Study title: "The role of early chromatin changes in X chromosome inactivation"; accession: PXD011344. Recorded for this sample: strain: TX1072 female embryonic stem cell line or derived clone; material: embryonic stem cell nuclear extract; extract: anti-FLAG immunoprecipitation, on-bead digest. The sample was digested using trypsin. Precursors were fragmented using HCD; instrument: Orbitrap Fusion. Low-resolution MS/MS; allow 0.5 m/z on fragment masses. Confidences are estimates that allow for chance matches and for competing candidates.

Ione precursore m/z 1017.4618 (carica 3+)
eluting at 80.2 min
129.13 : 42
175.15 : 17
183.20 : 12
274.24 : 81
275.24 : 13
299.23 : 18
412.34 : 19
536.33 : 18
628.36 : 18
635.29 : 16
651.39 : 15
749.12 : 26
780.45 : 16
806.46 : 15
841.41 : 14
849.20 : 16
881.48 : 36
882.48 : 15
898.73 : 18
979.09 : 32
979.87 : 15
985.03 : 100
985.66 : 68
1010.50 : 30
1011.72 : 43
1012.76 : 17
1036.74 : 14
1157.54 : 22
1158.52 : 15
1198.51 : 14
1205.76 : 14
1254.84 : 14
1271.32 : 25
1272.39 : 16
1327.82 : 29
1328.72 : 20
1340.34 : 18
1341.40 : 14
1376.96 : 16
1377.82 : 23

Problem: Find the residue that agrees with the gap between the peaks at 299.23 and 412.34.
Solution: The gap comes to 113.11. The residue that fits is leucine or isoleucine (L/I), residue mass 113.08.

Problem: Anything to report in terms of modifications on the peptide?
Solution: Yes, it has phosphorylation on S15.

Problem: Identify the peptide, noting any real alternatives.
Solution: KAVLMIRTPEELDDS(+79.97)DFETEDFDVR
Posterior probability: 95%

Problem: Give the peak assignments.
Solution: 175.15 = y1, 183.20 = b2-NH3, 274.24 = y2, 299.23 = b3, 412.34 = b4, 536.33 = y4, 651.39 = y5, 749.12 = b13 2+, 780.45 = y6, 806.46 = b14 2+, 841.41 = b15-H3PO4 2+, 881.48 = y7, 882.48 = y7 iso1, 898.73 = b16-H3PO4 2+, 985.03 = prec-H3PO4 3+, 1010.50 = y8, 1011.72 = prec-H2O 3+, 1036.74 = b18-H3PO4 2+, 1157.54 = y9, 1158.52 = y9 iso1, 1205.76 = y20-H3PO4 2+, 1254.84 = y20 2+, 1271.32 = y21-H3PO4 2+, 1327.82 = y22-H3PO4 2+, 1340.34 = b23-H3PO4 2+, 1376.96 = y22 2+

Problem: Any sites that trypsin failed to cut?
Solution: Cleavage was missed after K1 and R7, for a total of 2.

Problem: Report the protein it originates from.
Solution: Catenin alpha-1 (Ctnna1, P26231), residues 627 to 651.

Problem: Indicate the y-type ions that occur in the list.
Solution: y1, y2, y4, y5, y6, y7, y8, y9, y20 and y22.

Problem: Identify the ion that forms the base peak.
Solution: You are looking at prec-H3PO4 3+ at m/z 985.03, which corresponds to the whole peptide after loss of phosphoric acid.